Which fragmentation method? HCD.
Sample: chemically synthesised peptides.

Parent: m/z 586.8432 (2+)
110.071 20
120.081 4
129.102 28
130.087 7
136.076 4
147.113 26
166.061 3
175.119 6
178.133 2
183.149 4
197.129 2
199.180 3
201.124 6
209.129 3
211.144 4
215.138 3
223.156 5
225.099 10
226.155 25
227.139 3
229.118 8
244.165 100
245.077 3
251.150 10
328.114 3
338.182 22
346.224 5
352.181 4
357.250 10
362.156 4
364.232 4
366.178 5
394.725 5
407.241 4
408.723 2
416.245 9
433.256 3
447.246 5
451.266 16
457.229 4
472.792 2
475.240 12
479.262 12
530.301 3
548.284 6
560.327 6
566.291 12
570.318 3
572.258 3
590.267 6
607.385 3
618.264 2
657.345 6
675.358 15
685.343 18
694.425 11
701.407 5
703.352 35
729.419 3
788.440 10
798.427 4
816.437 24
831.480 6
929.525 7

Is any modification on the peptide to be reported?
No reportable modification.

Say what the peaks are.
110.071 immonium H, 129.102 y(1)-H2O, 130.087 y(1)-NH3, 147.113 y(1), 183.149 int. LP-CO, 201.124 a(2), 211.144 int. LP, 223.156 int. IH-CO, 225.099 int. HS, 226.155 y(2)-H2O, 227.139 y(2)-NH3, 229.118 b(2), 244.165 y(2), 251.150 int. IH, 338.182 int. IHS, 352.181 b(6)++, 357.250 y(3), 362.156 int. HSH, 364.232 int. HIL, 366.178 int. DIH, 407.241 y(7)-H2O++, 408.723 b(7)++, 416.245 y(7)++, 451.266 a(4), 472.792 y(8)++, 475.240 int. IHSH, 479.262 b(4), 530.301 y(9)++, 548.284 b(5)-H2O, 566.291 b(5), 675.358 a(6), 685.343 b(6)-H2O, 694.425 y(6), 703.352 b(6), 788.440 a(7), 798.427 b(7)-H2O, 816.437 b(7), 831.480 y(7), 929.525 b(8)

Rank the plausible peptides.
IDIHSHILPK (prob. 99%)

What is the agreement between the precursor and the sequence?
Compared with the calculated m/z (586.8429), the error amounts to +0.4 ppm.

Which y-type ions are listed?
y1, y2, y3, y6, y7, y8 and y9.

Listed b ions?
b2, b4, b5, b6, b7 and b8.